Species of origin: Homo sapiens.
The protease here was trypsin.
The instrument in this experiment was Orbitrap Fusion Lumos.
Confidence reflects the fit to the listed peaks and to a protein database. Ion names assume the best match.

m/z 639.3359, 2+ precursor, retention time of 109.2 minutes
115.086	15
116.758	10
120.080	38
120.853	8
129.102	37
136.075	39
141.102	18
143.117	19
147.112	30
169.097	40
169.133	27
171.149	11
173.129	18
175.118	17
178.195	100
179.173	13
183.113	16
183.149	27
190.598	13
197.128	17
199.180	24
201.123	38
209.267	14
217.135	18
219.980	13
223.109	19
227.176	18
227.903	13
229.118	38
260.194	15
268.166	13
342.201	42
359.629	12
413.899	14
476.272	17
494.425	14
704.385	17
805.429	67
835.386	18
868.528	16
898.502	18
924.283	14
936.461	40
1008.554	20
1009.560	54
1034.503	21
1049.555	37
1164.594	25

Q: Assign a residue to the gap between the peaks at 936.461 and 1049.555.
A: For a gap of 113.094, the match is leucine or isoleucine (L/I), with residue mass 113.084.

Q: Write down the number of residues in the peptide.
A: The peptide has 11 residues.

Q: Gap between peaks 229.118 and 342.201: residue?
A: Delta = 113.083; match: leucine or isoleucine (L/I) (residue mass 113.084).

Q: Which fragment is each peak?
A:
147.112 y_1 +K
260.194 y_2 +L
476.272 y_4 +SE
704.385 y_6 +EV
805.429 y_7 +T
936.461 y_8 +M
1049.555 y_9 +L
1164.594 y_10 +D
229.118 b_2 +LD
342.201 b_3 +L
129.102 y_1-H2O
201.123 a_2

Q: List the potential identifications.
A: LDLMTEVSELK (confidence 99%)